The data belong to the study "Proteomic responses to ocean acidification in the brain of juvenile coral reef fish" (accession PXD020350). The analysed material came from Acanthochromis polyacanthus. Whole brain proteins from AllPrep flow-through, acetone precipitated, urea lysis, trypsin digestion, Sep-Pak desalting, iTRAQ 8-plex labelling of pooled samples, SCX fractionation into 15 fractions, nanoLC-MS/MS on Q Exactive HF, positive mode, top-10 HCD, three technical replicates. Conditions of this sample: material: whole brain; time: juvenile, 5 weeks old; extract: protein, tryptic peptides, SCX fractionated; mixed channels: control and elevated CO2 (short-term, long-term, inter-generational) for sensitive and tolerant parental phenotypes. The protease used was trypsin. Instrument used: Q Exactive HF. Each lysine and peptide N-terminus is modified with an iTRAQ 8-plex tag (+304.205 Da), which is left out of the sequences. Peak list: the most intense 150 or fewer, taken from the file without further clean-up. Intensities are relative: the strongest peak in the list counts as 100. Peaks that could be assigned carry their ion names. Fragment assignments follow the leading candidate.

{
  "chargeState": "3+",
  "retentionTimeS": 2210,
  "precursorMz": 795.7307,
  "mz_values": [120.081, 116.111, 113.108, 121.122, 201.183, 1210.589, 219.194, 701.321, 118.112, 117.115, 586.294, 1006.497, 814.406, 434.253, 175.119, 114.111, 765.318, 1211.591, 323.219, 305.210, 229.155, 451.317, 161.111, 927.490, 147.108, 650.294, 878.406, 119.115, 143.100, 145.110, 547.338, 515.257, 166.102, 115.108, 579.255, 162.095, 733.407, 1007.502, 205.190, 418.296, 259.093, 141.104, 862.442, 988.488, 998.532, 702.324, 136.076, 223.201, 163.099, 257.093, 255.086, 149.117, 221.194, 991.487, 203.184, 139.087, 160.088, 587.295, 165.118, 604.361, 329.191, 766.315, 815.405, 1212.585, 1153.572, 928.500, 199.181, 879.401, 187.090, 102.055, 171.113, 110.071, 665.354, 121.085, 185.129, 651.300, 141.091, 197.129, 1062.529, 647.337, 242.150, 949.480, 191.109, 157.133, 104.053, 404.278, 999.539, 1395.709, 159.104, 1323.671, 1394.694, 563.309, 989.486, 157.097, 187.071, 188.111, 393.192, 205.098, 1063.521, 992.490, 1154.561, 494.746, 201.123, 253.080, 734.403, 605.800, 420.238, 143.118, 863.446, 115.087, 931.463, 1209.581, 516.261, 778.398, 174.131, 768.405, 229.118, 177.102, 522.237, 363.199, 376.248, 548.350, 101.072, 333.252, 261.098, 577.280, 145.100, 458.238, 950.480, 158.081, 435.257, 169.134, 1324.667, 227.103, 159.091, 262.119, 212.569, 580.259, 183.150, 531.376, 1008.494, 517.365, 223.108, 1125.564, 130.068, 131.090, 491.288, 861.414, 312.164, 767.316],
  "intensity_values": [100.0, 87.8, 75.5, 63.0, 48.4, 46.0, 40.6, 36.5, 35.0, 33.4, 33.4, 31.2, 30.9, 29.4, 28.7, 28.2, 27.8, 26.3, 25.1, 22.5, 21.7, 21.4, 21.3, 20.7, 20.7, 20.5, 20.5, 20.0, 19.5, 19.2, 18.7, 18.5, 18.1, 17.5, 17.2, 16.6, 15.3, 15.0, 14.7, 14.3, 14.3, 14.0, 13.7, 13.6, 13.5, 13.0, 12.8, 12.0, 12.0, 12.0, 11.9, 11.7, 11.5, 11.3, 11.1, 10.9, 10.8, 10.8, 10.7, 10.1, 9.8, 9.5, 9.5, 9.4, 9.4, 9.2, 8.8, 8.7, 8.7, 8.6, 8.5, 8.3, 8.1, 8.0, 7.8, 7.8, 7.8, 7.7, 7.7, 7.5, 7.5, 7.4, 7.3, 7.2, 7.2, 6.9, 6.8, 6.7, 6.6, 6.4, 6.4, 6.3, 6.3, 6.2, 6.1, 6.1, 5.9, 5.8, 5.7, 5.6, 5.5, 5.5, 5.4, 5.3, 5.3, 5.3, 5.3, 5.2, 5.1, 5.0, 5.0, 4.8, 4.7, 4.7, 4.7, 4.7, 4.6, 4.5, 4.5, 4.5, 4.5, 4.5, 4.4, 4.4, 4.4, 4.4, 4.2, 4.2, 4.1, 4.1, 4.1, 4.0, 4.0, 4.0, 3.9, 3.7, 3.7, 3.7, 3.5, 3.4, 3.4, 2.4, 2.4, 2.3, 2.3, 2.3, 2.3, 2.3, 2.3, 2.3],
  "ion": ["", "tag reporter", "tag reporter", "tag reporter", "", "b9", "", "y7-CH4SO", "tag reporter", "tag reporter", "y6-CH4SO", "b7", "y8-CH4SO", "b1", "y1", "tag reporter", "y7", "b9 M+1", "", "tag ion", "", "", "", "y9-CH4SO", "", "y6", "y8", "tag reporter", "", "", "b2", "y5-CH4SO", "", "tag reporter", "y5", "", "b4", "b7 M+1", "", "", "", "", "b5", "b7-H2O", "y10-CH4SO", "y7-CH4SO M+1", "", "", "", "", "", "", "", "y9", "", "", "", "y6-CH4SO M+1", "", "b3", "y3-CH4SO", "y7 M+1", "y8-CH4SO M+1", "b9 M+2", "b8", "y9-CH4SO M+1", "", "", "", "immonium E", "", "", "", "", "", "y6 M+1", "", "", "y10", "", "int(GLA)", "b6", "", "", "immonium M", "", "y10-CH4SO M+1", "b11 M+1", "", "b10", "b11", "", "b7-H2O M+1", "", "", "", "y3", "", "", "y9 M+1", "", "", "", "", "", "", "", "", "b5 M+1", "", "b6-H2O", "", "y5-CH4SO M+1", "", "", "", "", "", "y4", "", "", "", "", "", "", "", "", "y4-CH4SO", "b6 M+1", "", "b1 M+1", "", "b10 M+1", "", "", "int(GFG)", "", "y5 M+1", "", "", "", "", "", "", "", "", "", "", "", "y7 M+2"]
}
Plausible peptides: {"ELGEESGFGLALIDAGEAM[Oxidation]R": "99%"}
Theoretical neutral mass: 2384.1836 Da
Mass error: -5.6 ppm
Bond coverage: 18 of 19
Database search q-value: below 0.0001